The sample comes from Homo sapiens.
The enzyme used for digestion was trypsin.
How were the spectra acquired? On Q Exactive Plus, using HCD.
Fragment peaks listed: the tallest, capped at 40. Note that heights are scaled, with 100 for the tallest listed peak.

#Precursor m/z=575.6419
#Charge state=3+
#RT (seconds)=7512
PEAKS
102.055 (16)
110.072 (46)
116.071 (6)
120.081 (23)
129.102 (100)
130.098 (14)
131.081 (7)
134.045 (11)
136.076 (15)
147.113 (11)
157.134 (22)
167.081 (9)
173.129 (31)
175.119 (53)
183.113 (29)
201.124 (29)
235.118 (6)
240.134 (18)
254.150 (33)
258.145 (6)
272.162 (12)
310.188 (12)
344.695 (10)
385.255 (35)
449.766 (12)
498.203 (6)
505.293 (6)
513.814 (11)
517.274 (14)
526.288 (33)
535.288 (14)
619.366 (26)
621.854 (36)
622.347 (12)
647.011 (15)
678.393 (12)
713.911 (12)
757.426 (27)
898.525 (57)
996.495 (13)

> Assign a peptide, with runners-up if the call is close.
ISAISEKPLS(ph)PHPIR (very high, 99%)

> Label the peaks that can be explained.
m/z 102.055: imm(E)
m/z 110.072: imm(H)
m/z 173.129: a2
m/z 175.119: y1
m/z 183.113: b2-H2O
m/z 201.124: b2
m/z 235.118: PH internal
m/z 240.134: EK-H2O internal
m/z 254.150: b3-H2O
m/z 258.145: EK internal
m/z 272.162: b3
m/z 310.188: y5++
m/z 344.695: y6-H3PO4++
m/z 385.255: y3
m/z 449.766: y8-H3PO4++
m/z 505.293: y4-NH3
m/z 513.814: y9-H3PO4++
m/z 619.366: y5
m/z 621.854: b12-H3PO4++
m/z 678.393: y12-H3PO4++
m/z 713.911: y13-H3PO4++
m/z 757.426: y14-H3PO4++
m/z 898.525: y8-H3PO4
m/z 996.495: y8

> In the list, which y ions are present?
y1, y3, y5 and y8.

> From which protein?
Protein moonraker (KIAA0753, Q2KHM9), residues 817 to 831.